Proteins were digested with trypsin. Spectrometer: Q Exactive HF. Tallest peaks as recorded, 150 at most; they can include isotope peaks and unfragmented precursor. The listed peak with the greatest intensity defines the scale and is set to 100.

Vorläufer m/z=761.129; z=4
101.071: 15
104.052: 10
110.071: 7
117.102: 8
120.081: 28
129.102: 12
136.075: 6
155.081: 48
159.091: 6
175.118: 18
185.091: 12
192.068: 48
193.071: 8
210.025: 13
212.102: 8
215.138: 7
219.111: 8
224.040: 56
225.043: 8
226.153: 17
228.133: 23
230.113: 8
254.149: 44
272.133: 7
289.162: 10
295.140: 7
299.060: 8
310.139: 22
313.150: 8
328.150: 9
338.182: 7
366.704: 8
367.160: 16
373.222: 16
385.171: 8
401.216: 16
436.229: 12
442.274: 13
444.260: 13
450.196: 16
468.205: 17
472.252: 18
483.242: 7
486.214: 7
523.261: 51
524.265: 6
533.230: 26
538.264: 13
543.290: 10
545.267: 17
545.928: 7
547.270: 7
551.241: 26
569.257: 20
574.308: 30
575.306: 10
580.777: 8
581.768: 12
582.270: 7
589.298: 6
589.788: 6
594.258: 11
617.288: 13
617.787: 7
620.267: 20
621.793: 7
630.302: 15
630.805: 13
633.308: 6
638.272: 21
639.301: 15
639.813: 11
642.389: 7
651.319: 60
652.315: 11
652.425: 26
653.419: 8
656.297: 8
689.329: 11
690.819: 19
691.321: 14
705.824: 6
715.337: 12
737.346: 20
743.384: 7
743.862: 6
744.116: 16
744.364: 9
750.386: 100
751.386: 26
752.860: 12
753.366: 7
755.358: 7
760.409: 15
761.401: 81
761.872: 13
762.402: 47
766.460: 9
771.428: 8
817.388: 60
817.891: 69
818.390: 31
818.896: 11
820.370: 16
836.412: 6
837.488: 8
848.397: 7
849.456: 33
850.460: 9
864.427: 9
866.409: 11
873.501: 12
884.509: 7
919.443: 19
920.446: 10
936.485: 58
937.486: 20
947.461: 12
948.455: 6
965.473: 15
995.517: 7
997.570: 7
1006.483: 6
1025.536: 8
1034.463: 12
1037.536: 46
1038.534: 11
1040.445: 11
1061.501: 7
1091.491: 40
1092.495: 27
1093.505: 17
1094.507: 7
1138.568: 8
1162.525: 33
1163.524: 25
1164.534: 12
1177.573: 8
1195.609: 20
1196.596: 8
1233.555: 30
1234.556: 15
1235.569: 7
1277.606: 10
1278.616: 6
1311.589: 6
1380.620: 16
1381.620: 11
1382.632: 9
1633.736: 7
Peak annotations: 101.071 is Imm-Q | 104.052 is Imm-M | 110.071 is Imm-H | 120.081 is Imm-F | 136.075 is Imm-Y | 175.118 is y(1) | 228.133 is b(2) | 254.149 is internal PGV | 338.182 is y(2) | 401.216 is internal PGVF | 472.252 is internal PGVFA | 483.242 is b(10) 2+ | 538.264 is b(11)-H2O 2+ | 543.290 is internal PGVFAA | 545.267 is y(15) 3+ | 547.270 is b(11) 2+ | 574.308 is y(4) | 575.306 is y(4) 13C | 581.768 is y(10) 2+ | 582.270 is y(10) 2+ 13C | 617.288 is y(11) 2+ | 617.787 is y(11) 2+ 13C | 639.301 is b(13)-H2O 2+ | 639.813 is b(13)-NH3 2+ | 689.329 is y(5) | 690.819 is y(12) 2+ | 691.321 is y(12) 2+ 13C | 817.388 is y(15) 2+ | 817.891 is y(15) 2+ 13C | 818.390 is y(15) 2+ 13C2 | 818.896 is y(15) 2+ 13C3 | 820.370 is y(6) | 864.427 is b(9) | 919.443 is y(7) | 920.446 is y(7) 13C | 937.486 is a(10) | 947.461 is b(10)-H2O | 965.473 is b(10) | 995.517 is b(21)-H2O 2+ | 1034.463 is y(8) | 1091.491 is y(9) | 1092.495 is y(9) 13C | 1093.505 is y(9) 13C2 | 1094.507 is y(9) 13C3 | 1162.525 is y(10) | 1163.524 is y(10) 13C | 1164.534 is y(10) 13C2 | 1177.573 is b(12)-NH3 | 1233.555 is y(11) | 1234.556 is y(11) 13C | 1235.569 is y(11) 13C2 | 1277.606 is b(13)-H2O | 1278.616 is b(13)-H2O 13C | 1380.620 is y(12) | 1381.620 is y(12) 13C | 1382.632 is y(12) 13C2
Best match: VQSGIHGNATQTTIPGVFAAGDVMDHVYR (prob. 0.98)
Chemical formula: C132H205N39O42S | Explained intensity: 39% | Cleavages seen: 16 of 28 | Precursor neutral mass: 3040.487 Da | Residues the ladder does not order: V1-Q2, S3-A9, T12-I14, P15-V17, H26-V27